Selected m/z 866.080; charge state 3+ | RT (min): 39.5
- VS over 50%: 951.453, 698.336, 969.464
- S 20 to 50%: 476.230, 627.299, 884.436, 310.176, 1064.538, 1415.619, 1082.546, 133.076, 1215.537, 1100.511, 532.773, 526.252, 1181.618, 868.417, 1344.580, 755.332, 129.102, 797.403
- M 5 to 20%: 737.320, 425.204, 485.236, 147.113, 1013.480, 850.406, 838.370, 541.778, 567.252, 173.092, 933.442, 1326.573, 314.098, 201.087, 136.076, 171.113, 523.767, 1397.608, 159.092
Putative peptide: ISHNDSTLTLVAEDSESVATTDYK (99%)
Calculated monoisotopic mass: 2595.2188 Da
Intensity explained: 91%
Bonds covered: 18 of 23
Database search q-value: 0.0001
From protein: RNA polymerase sigma-70 factor (CUB97_03830, A0A2M8M8D3)
Organism: Prevotella intermedia
Order taken from the database: I1-D5, S6-T7
Peak labels: 129.102 (y1-H2O), 136.076 (imm. Y), 147.113 (y1), 171.113 (VA internal), 173.092 (AT internal), 201.087 (AE internal), 310.176 (y2), 425.204 (y3), 476.230 (b9-H2O++), 485.236 (b9++), 526.252 (y4), 532.773 (b10-H2O++), 541.778 (b10++), 567.252 (b5), 627.299 (y5), 698.336 (y6), 737.320 (b7-H2O), 755.332 (b7), 797.403 (y7), 850.406 (b8-H2O), 868.417 (b8), 884.436 (y8), 951.453 (b9-H2O), 969.464 (b9), 1013.480 (y9), 1064.538 (b10-H2O), 1082.546 (b10), 1100.511 (y10), 1181.618 (b11), 1215.537 (y11), 1326.573 (y12-H2O), 1344.580 (y12), 1397.608 (y13-H2O), 1415.619 (y13)

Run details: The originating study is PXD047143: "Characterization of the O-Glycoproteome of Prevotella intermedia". Sample origin: Prevotella intermedia ATCC 25611 = DSM 20706. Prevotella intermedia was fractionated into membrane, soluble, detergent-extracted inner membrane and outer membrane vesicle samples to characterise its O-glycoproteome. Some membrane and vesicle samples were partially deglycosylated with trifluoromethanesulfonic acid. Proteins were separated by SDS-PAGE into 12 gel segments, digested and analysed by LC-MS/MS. Sample details: strain: ATCC 25611. Digestion of the proteins employed trypsin. What were the spectra measured on? Orbitrap Fusion Lumos.